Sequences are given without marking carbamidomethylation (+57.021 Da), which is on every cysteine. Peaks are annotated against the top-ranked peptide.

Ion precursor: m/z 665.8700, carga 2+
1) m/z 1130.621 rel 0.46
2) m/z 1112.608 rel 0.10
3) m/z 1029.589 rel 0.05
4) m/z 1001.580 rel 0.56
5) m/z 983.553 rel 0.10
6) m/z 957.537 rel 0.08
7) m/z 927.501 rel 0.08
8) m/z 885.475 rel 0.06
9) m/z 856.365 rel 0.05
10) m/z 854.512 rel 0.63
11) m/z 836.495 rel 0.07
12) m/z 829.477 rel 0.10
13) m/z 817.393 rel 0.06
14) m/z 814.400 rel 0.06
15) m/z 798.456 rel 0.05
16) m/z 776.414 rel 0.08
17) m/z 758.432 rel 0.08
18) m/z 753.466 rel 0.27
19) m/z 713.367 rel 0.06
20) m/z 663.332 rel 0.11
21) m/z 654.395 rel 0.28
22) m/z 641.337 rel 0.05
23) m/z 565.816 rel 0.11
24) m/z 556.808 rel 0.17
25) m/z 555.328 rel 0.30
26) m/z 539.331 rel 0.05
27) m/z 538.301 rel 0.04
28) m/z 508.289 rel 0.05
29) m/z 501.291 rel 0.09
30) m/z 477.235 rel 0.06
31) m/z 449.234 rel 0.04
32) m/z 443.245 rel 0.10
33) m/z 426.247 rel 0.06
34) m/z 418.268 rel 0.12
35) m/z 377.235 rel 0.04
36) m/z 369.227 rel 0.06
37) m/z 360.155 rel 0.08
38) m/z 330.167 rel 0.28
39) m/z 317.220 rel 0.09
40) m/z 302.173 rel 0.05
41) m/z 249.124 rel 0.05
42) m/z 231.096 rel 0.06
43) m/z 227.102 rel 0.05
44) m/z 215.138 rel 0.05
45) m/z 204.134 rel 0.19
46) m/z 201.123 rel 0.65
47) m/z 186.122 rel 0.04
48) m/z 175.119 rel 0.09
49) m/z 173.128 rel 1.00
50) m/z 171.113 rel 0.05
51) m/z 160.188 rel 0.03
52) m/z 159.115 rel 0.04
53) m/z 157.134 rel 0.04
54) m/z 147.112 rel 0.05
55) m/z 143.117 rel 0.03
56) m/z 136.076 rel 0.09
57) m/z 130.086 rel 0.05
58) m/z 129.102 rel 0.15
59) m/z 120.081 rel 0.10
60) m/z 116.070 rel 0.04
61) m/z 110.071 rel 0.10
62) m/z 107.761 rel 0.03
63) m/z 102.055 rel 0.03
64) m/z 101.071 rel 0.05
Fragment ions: y1+ +K (147.112); y2+ +G (204.134); y3+ +I (317.220); y4+ +T (418.268); y5+ +H (555.328); y6+ +V (654.395); y7+ +V (753.466); y7++ (377.235); y8+ +T (854.512); y9+ +F (1001.580); y9++ (501.291); y10+ +E (1130.621); y10++ (565.816); b2+ +SL (201.123); b3+ +E (330.167); b4+ +F (477.235); b7+ +TVV (776.414); y1-H2O+ (129.102); y1-NH3+ (130.086); y2-H2O+ (186.122); y5-NH3+ (538.301); y8-H2O+ (836.495); y10-H2O+ (1112.608); y10-H2O++ (556.808); a2+ (173.128); a3+ (302.173); int IG-CO (143.117); int IG (171.113); int TI (215.138); int FT (249.124); imm E (102.055); imm H (110.071); imm F (120.081)
Proposed peptide: SLEFTVVHTIGK
Confidence in the match: near certain
Could also be: none
Modifications: none | Error: -2.9 ppm | Intensity explained: 77% | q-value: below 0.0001 | Species: Toxoplasma gondii | Neutral mass: 1329.725 Da | Order not fixed by the main ion series: S1-L2

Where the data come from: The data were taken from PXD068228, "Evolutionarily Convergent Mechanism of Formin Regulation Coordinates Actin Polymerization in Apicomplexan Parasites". Taxonomy: Toxoplasma gondii ME49. Conditions of this sample: strain: ME49; extract: in-gel tryptic digest. Protease: trypsin. Run on Orbitrap Eclipse.